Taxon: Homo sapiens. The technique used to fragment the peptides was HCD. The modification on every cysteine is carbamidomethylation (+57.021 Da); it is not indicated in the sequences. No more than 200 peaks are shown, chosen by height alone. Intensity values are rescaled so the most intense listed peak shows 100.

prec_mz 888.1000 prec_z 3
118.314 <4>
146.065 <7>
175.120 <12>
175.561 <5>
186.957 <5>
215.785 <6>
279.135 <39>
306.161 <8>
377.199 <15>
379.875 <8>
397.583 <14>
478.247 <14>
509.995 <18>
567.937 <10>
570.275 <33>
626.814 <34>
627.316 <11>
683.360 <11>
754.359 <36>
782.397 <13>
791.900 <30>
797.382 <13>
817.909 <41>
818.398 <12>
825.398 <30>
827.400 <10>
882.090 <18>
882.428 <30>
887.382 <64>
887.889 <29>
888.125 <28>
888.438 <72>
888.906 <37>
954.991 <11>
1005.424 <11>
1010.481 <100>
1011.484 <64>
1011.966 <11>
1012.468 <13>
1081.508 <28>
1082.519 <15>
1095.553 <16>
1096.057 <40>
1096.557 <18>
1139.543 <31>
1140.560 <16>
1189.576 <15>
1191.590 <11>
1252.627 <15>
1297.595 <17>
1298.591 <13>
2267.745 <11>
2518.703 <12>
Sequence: RIDDEPANLDILDTAGQAEFTAMR - 99%
Mods: none
Elemental formula: C112H180N32O41S
Precursor mass error: +2.9 ppm
Intensity explained: 52%
Bonds covered: 12 of 23
Organism: Homo sapiens
Neutral mass: 2661.278 Da
Ion assignments:
y1: 175.120
y2: 306.161
y3: 377.199
y4: 478.247
b10(2+): 570.275
b11(2+): 626.814
b11(2+) M+1: 627.316
b12(2+): 683.360
y6: 754.359
b14-18(2+): 782.397
b7: 797.382
b15-18(2+): 817.909
b15-17(2+): 818.398
y7: 825.398
parent-18(3+): 882.090
parent-18(3+) M+1: 882.428
y9: 1010.481
y9 M+1: 1011.484
y10: 1081.508
y10 M+1: 1082.519
b10: 1139.543
b11: 1252.627
y12: 1297.595
y12 M+1: 1298.591